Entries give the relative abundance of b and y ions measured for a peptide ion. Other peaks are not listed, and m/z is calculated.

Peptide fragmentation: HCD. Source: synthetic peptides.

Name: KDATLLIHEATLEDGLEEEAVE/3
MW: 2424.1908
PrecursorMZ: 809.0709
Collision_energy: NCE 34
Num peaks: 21
148.06 69 y1
244.13 10 b2
247.13 44 y2
315.17 6 b3
511.29 4 b9^2
546.81 5 b10^2
597.33 14 b11^2
642.38 12 b6
653.87 18 b12^2
718.39 18 b13^2
755.47 14 b7
775.91 18 b14^2
804.42 100 b15^2
860.96 44 b16^2
892.53 6 b8
925.48 37 b17^2
990.00 19 b18^2
1021.57 7 b9
1054.52 8 b19^2
1092.60 8 b10
1193.65 5 b11

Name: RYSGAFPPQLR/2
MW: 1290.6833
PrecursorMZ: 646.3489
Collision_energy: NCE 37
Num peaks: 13
175.12 100 y1
288.20 18 y2
390.20 11 b7^2
464.23 5 b4
513.31 5 y4
535.26 15 b5
610.37 23 y5
682.33 55 b6
885.49 8 y8
972.53 19 y9
1004.49 14 b9
1117.58 5 b10
1135.59 22 y10

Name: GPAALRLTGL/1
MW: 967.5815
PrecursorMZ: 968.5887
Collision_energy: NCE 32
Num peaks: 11
226.12 26 b3
297.16 41 b4
410.24 41 b5
559.36 21 y5
566.34 100 b6
672.44 9 y6
679.42 26 b7
743.48 12 y7
780.47 15 b8
814.51 9 y8
837.49 32 b9

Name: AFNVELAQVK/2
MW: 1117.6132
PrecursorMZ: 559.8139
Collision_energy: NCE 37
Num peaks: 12
147.11 25 y1
219.11 100 b2
246.18 43 y2
333.16 60 b3
374.24 33 y3
432.22 6 b4
445.28 69 y4
558.36 57 y5
561.27 1 b5
687.40 76 y6
786.47 28 y7
900.51 29 y8

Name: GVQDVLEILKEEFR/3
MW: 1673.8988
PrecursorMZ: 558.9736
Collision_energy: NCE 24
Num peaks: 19
157.10 38 b2
285.16 11 b3
322.19 6 y2
354.69 3 y5^2
400.18 3 b4
411.23 4 y6^2
451.23 1 y3
467.77 7 y7^2
499.25 2 b5
532.29 15 y8^2
580.27 4 y4
588.83 27 y9^2
638.37 16 y10^2
695.88 65 y11^2
708.37 3 y5
750.90 7 b13^2
759.91 100 y12^2
821.45 2 y6
934.54 1 y7

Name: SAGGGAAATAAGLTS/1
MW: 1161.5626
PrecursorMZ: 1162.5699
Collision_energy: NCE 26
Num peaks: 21
207.10 5 y2
330.14 2 b5
377.20 3 y4
401.18 23 b6
448.24 10 y5
472.22 52 b7
519.28 13 y6
543.25 77 b8
620.33 51 y7
644.30 82 b9
691.36 28 y8
715.34 97 b10
762.40 13 y9
786.37 100 b11
833.44 3 y10
843.40 72 b12
890.46 3 y11
947.48 3 y12
956.48 89 b13
1004.50 15 y13
1057.53 46 b14

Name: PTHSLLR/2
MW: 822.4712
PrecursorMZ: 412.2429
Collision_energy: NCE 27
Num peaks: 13
175.12 11 y1
199.11 13 b2
288.20 3 y2
313.19 100 y5^2
336.17 2 b3
363.72 44 y6^2
401.29 9 y3
423.20 2 b4
488.32 64 y4
536.28 1 b5
625.38 63 y5
649.37 2 b6
726.43 37 y6

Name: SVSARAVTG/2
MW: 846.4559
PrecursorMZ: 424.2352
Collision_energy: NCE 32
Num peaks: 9
177.09 11 y2
187.11 12 b2
501.28 2 b5
503.29 2 y5
572.32 5 b6
574.33 6 y6
661.36 100 y7
671.38 7 b7
760.43 1 y8

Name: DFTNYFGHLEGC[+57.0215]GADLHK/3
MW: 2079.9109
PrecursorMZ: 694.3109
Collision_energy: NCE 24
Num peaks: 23
147.11 11 y1
263.10 32 b2
284.17 2 y2
364.15 12 b3
397.26 6 y3
400.69 2 y7^2
429.20 4 y8^2
478.19 3 b4
512.28 2 y4
618.79 6 y11^2
640.34 7 y6
641.26 8 b5
647.30 20 y12^2
720.84 45 y13^2
802.37 39 y14^2
857.39 11 y8
859.39 56 y15^2
909.92 100 y16^2
982.41 2 b8
986.44 6 y9
1095.49 3 b9
1099.52 5 y10
1224.53 2 b10